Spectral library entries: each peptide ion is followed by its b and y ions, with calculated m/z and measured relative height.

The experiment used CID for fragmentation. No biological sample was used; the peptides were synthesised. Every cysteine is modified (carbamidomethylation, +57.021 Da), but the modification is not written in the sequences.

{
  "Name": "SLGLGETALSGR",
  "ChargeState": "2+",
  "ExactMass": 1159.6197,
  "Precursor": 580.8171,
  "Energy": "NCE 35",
  "mz": [201.123,232.140,258.145,319.172,371.229,428.250,432.257,452.248,480.759,503.294,537.301,557.293,604.341,658.341,729.378,733.384,790.405,842.462,903.489,929.494,960.511],
  "intensity": [10,9,22,30,20,4,25,4,48,20,3,11,32,7,11,17,100,15,9,6,41],
  "ann": ["b(2)","y(2)","b(3)","y(3)","b(4)","b(5)","y(4)","y(9)++","y(10)++","y(5)","y(11)++","b(6)","y(6)","b(7)","b(8)","y(7)","y(8)","b(9)","y(9)","b(10)","y(10)"]
}

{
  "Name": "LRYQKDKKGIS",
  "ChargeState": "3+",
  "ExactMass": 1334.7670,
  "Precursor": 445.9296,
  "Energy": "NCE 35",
  "mz": [266.676,270.192,324.190,345.208,388.237,402.722,404.250,433.256,466.769,530.817,532.345,533.798,559.327,561.314,611.849,615.870,647.372,689.409,804.436],
  "intensity": [11,11,25,8,11,100,17,6,11,28,39,17,31,36,6,86,31,17,8],
  "ann": ["y(5)++","b(2)","y(6)++","b(5)++","y(7)++","b(6)++","y(4)","b(3)","b(7)++","b(8)++","y(5)","y(9)++","b(9)++","b(4)","y(10)++","b(10)++","y(6)","b(5)","b(6)"]
}

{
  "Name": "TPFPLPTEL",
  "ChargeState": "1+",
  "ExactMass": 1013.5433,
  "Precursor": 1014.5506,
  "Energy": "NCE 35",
  "mz": [346.176,362.192,443.229,459.245,556.313,572.329,653.366,669.382,754.413,816.450,883.456,913.503],
  "intensity": [5,1,3,82,53,6,2,100,7,77,27,8],
  "ann": ["b(3)","y(3)","b(4)","y(4)","b(5)","y(5)","b(6)","y(6)","b(7)","y(7)","b(8)","y(8)"]
}

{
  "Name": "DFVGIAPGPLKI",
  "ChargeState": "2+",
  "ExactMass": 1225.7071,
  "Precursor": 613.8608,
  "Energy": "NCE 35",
  "mz": [260.197,263.103,312.708,362.171,419.193,433.279,470.334,482.813,527.355,532.277,548.313,556.347,603.314,624.408,695.445,700.366,757.388,808.529,854.441,865.551,964.619,967.525,1095.620],
  "intensity": [13,24,1,21,19,2,10,53,8,92,29,6,39,100,86,2,4,11,2,77,16,31,11],
  "ann": ["y(2)","b(2)","y(6)++","b(3)","b(4)","y(9)++","y(4)","y(10)++","y(5)","b(5)","b(11)++","y(11)++","b(6)","y(6)","y(7)","b(7)","b(8)","y(8)","b(9)","y(9)","y(10)","b(10)","b(11)"]
}

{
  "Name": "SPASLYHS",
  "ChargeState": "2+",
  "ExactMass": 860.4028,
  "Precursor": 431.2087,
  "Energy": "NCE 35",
  "mz": [185.092,243.109,256.129,339.166,343.161,378.687,387.693,406.172,456.245,519.256,606.288,619.309,677.325,756.367,774.378],
  "intensity": [33,7,28,6,14,64,100,30,10,25,57,5,70,2,3],
  "ann": ["b(2)","y(2)","b(3)","y(6)++","b(4)","b(7)++","y(7)++","y(3)","b(5)","y(4)","y(5)","b(6)","y(6)","b(7)","y(7)"]
}

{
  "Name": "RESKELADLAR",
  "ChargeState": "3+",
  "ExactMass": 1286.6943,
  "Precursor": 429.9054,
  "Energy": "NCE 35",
  "mz": [175.119,187.095,237.637,246.156,251.143,273.156,286.151,315.664,329.698,359.240,372.206,373.183,394.219,407.725,458.267,465.238,474.267,501.278,521.780,545.304,557.299,566.304,630.321,658.388,787.431],
  "intensity": [8,5,2,22,3,3,14,30,14,58,80,33,61,27,3,33,92,61,8,100,9,5,23,33,8],
  "ann": ["y(1)","b(3)++","y(4)++","y(2)","b(4)++","y(5)++","b(2)","b(5)++","y(6)++","y(3)","b(6)++","b(3)","y(7)++","b(7)++","y(8)++","b(8)++","y(4)","b(4)","b(9)++","y(5)","b(10)++","y(10)++","b(5)","y(6)","y(7)"]
}

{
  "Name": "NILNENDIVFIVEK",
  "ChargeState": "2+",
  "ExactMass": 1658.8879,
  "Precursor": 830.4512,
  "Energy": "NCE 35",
  "mz": [276.155,341.218,375.224,455.261,488.308,584.304,603.324,635.376,660.346,698.347,716.888,734.445,773.430,813.374,847.529,926.458,962.556,1025.526,1076.599,1172.595,1205.641,1285.679,1319.684,1384.747,1432.768,1513.790],
  "intensity": [11,23,46,7,29,13,1,75,3,4,83,39,7,19,15,8,16,25,49,17,40,31,100,14,71,8],
  "ann": ["y(2)","b(3)","y(3)","b(4)","y(4)","b(5)","y(10)++","y(5)","y(11)++","b(6)","y(12)++","y(6)","y(13)++","b(7)","y(7)","b(8)","y(8)","b(9)","y(9)","b(10)","y(10)","b(11)","y(11)","b(12)","y(12)","b(13)"]
}

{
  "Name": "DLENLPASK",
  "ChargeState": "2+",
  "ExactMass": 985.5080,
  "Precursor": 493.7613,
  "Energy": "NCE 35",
  "mz": [147.113,201.621,229.118,234.145,258.163,305.182,315.184,358.161,379.706,402.235,436.248,472.204,515.319,585.288,629.362,682.341,753.378,758.404,840.410],
  "intensity": [6,59,32,7,3,6,1,25,10,100,42,27,23,32,66,4,3,86,13],
  "ann": ["y(1)","y(4)++","b(2)","y(2)","y(5)++","y(3)","y(6)++","b(3)","y(7)++","y(4)","y(8)++","b(4)","y(5)","b(5)","y(6)","b(6)","b(7)","y(7)","b(8)"]
}

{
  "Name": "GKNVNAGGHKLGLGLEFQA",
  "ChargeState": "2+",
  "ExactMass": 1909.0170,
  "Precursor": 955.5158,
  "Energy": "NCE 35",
  "mz": [300.167,365.182,399.235,494.225,513.278,567.312,584.315,606.840,607.309,623.854,641.337,652.365,664.330,698.358,699.380,708.907,756.402,773.428,777.414,805.936,834.436,835.417,846.963,862.958,910.992,927.005,947.520,963.512,1075.615,1076.596,1133.617,1212.674,1246.702,1269.695,1303.723,1326.716,1397.754,1416.807,1511.797,1545.850,1610.865,1692.918],
  "intensity": [1,3,3,1,2,3,4,1,2,2,2,1,5,3,2,10,3,39,4,4,11,21,56,11,100,2,9,9,14,22,7,7,23,5,4,13,10,11,9,6,2,2],
  "ann": ["b(3)","y(3)","b(4)","y(4)","b(5)","b(12)++","b(6)","y(11)++","y(5)","b(13)++","b(7)","b(14)++","y(6)","b(8)","y(14)++","b(15)++","y(15)++","b(16)++","y(7)","y(16)++","y(8)","b(9)","b(17)++","y(17)++","b(18)++","y(18)++","y(9)","b(10)","y(10)","b(11)","b(12)","y(11)","b(13)","y(12)","b(14)","y(13)","y(14)","b(15)","y(15)","b(16)","y(16)","b(17)"]
}

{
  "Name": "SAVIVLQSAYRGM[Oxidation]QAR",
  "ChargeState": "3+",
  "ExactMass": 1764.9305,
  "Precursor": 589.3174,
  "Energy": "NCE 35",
  "mz": [258.145,367.690,371.229,449.222,470.297,484.740,528.256,578.271,583.381,648.828,696.869,698.362,711.440,754.904,760.898,796.417,798.472,804.438,869.509,1032.572],
  "intensity": [14,5,13,19,15,10,13,8,15,62,1,83,5,100,1,3,4,46,3,1],
  "ann": ["b(3)","y(6)++","b(4)","y(7)++","b(5)","y(8)++","y(9)++","y(5)","b(6)","y(11)++","b(13)++","y(12)++","b(7)","y(13)++","b(14)++","b(15)++","b(8)","y(14)++","b(9)","b(10)"]
}

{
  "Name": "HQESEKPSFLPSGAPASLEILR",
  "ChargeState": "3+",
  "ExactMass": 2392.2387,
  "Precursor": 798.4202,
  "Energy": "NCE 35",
  "mz": [266.125,395.167,401.287,418.698,449.771,462.215,482.199,530.330,535.749,592.291,605.843,611.242,640.817,643.414,662.385,684.333,712.844,730.446,735.919,739.337,748.362,779.435,801.483,827.962,832.407,836.390,875.923,892.009,898.536,923.422,932.465,956.531,969.573,996.987,1000.047,1026.594,1053.529,1064.568,1070.490,1110.071,1113.626,1128.597,1183.574,1210.679,1323.763,1495.718,1654.916],
  "intensity": [4,4,2,2,9,1,3,3,2,41,49,18,4,3,10,11,9,12,4,33,53,5,2,3,4,3,2,6,95,3,3,2,11,3,11,16,3,41,6,3,13,18,39,100,3,3,1],
  "ann": ["b(2)","b(3)","y(3)","b(7)++","y(8)++","b(8)++","b(4)","y(4)","b(9)++","b(10)++","y(12)++","b(5)","b(11)++","y(5)","y(13)++","b(12)++","b(13)++","y(6)","y(14)++","b(6)","b(14)++","y(15)++","y(7)","y(16)++","b(16)++","b(7)","b(17)++","y(17)++","y(8)","b(8)","b(18)++","y(18)++","y(9)","b(19)++","y(19)++","y(10)","b(20)++","y(20)++","b(9)","b(21)++","y(11)","y(21)++","b(10)","y(12)","y(13)","b(14)","y(16)"]
}